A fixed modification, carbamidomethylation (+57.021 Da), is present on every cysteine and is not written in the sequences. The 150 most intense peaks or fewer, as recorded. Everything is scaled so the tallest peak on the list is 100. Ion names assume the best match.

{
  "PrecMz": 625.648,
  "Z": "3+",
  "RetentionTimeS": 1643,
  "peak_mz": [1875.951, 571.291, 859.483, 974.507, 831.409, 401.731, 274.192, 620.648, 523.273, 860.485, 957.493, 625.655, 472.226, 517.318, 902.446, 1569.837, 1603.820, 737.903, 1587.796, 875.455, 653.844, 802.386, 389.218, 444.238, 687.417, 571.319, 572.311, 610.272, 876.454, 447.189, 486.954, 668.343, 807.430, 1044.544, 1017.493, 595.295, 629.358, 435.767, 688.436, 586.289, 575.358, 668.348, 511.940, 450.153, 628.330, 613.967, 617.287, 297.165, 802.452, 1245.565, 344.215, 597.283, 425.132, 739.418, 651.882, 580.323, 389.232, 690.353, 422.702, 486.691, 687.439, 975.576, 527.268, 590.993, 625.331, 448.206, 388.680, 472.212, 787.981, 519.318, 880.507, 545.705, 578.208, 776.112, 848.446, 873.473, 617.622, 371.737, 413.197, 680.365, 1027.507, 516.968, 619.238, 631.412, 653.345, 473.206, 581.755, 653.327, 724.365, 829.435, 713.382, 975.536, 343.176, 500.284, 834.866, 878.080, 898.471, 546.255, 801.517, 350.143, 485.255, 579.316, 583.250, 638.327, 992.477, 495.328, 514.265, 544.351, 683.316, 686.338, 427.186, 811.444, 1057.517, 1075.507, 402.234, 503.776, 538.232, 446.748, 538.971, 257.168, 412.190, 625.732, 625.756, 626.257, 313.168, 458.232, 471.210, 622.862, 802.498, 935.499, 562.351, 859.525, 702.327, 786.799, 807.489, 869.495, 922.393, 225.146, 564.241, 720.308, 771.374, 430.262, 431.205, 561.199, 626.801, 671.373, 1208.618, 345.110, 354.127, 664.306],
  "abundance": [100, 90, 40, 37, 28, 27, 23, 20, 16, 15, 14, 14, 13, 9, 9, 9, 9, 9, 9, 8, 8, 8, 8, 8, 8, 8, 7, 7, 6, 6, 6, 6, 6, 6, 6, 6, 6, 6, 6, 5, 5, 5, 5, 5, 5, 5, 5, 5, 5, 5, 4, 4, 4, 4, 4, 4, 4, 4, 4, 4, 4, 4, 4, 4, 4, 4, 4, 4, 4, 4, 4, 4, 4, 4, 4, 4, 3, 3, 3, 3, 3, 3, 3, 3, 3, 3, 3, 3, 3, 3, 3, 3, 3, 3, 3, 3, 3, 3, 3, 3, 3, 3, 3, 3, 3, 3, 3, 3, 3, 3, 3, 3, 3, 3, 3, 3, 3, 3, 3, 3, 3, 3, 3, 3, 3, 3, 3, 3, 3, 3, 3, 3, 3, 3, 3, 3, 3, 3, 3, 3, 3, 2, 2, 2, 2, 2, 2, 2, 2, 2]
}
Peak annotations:
| m/z | ion |
|---|---|
| 274.192 | y(2) +VR |
| 389.218 | y(3) +D |
| 517.318 | y(4) +K |
| 687.417 | y(6) +GL |
| 344.215 | y(6)(2+) |
| 802.452 | y(7) +N(deam) |
| 401.731 | y(7)(2+) |
| 1044.544 | y(10) +ANG |
| 343.176 | b(3) +ARD |
| 472.226 | b(4) +E |
| 571.291 | b(5) +V |
| 668.343 | b(6) +P |
| 831.409 | b(7) +Y |
| 902.446 | b(8) +A |
| 1245.565 | b(12) |
| 500.284 | y(4)-NH3 |
| 514.265 | y(10)-NH3(2+) |
| 625.655 | precursor(3+) |
| 402.234 | y(7)(2+)+i |
Peptide call: ARDEVPYANGN(deam)GLKDVR
Posterior probability: 0.99
Molecular formula: C79H127N25O28
Monoisotopic mass: 1873.9282 Da
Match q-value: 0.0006
Observed mass: 1873.922 Da
Order not fixed by the main ion series: A1-D3, N9-G10, V16-R17

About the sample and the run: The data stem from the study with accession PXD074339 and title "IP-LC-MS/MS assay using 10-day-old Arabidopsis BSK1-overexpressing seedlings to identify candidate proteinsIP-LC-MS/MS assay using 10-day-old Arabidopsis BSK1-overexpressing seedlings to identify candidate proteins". This sample is of Arabidopsis thaliana origin. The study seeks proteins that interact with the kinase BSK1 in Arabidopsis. Sample conditions: material: seedlings; time: 10 days; extract: anti-GFP immunoprecipitation. Peptides were produced with trypsin as the protease. MS instrument: timsTOF Pro | fragmentation: CID.